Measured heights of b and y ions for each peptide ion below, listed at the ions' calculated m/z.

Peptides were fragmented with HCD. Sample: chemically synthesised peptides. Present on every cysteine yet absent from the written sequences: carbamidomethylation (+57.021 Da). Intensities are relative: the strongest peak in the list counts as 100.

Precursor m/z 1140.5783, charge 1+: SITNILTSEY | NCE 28
182.081/1 y_1,
201.123/9 b_2,
302.171/6 b_3,
311.124/3 y_2,
398.156/5 y_3,
416.214/46 b_4,
499.203/6 y_4,
529.298/100 b_5,
642.382/32 b_6,
743.430/24 b_7,
830.462/7 b_8,
839.415/1 y_7,
940.462/2 y_8,
959.504/8 b_9

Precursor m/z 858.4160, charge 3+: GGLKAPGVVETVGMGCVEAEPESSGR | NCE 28
175.119/1 y_1,
228.134/2 b_3,
232.140/5 y_2,
316.654/11 y_6(2+),
319.172/6 y_3,
340.708/1 b_8(2+),
356.229/4 b_4,
390.242/7 b_9(2+),
406.204/13 y_4,
427.266/16 b_5,
454.764/11 b_10(2+),
481.215/1 y_9(2+),
505.287/16 b_11(2+),
530.749/1 y_10(2+),
535.247/3 y_5,
554.822/2 b_12(2+),
581.341/2 b_7,
583.332/21 b_13(2+),
610.764/2 y_11(2+),
632.300/100 y_6,
639.275/1 y_12(2+),
648.853/3 b_14(2+),
677.363/3 b_15(2+),
680.409/29 b_8,
704.795/2 y_13(2+),
733.306/5 y_14(2+),
757.379/3 b_16(2+),
761.342/27 y_7,
779.477/18 b_9,
782.840/2 y_15(2+),
806.913/3 b_17(2+),
832.380/39 y_8,
871.434/2 b_18(2+),
906.953/1 b_19(2+),
908.520/11 b_10,
961.422/48 y_9,
971.474/2 b_20(2+),
1009.568/8 b_11,
1060.491/21 y_10,
1073.991/1 y_21(2+),
1108.636/10 b_12,
1165.658/8 b_13,
1220.521/13 y_11,
1277.543/33 y_12,
1296.698/5 b_14,
1353.719/3 b_15,
1408.583/6 y_13,
1465.605/23 y_14,
1513.750/2 b_16,
1564.673/2 y_15,
1612.819/1 b_17,
1665.721/1 y_16

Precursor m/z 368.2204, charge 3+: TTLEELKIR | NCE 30
175.119/28 y_1,
203.103/8 b_2,
265.195/24 y_4(2+),
288.203/42 y_2,
394.237/35 y_6(2+),
416.298/55 y_3,
450.779/54 y_7(2+),
501.303/36 y_8(2+),
529.382/40 y_4,
658.425/77 y_5,
787.467/100 y_6